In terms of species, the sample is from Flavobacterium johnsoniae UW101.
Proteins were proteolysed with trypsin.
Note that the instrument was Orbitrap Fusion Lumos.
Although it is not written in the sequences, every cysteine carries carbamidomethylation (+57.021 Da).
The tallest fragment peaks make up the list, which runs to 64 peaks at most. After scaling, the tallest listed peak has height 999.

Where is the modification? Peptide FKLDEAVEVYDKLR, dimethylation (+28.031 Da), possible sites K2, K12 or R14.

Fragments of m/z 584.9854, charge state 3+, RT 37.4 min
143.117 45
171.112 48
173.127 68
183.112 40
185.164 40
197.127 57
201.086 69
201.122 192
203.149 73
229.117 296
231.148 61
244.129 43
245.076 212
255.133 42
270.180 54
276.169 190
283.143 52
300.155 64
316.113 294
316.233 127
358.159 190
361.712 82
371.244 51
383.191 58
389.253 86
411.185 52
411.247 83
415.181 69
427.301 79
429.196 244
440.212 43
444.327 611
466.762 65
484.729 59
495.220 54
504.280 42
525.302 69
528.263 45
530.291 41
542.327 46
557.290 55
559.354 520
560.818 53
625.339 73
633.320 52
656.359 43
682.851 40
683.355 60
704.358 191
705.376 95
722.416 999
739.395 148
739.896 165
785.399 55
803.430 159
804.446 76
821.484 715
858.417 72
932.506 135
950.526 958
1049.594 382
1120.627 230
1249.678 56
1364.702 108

The evidence from y1 at 203.149 and y2 at 316.233 fits R14 and not K12. Fits R14, not K2: y5 at 722.416, y6 at 821.484 and y7 at 950.526. The modification sits at R14, so the peptide is FKLDEAVEVYDKLR[Dimethyl].

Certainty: very likely, 90%
Peak annotations: 722.42 y5; 950.53 y7; 821.48 y6; 444.33 y3; 559.35 y4; 1049.59 y8; 229.12 LD internal; 316.11 DEA internal; 429.20 LDEA internal; 1120.63 y9; 245.08 DE internal; 201.12 LD-CO internal; 704.36 b6; 276.17 b2; 358.16 LDE internal; 739.90 y12 2+ isotope; 803.43 b7; 739.40 y12 2+; 316.23 y2; 1364.70 y11; 389.25 b3; 411.25 y6 2+; 361.71 y5 2+; 427.30 y3-NH3; 203.15 y1; 625.34 y10 2+; 525.30 y8 2+; 201.09 EA internal; 415.18 DEAV internal; 466.76 y7-H2O 2+; 300.16 EAV internal; 683.36 y11 2+ isotope; 1249.68 y10; 560.82 y9 2+; 633.32 b5; 371.24 b3-H2O; 171.11 AV internal; 542.33 y4-NH3; 143.12 AV-CO internal; 244.13 b4-NH3 2+; 504.28 b4; 682.85 y11 2+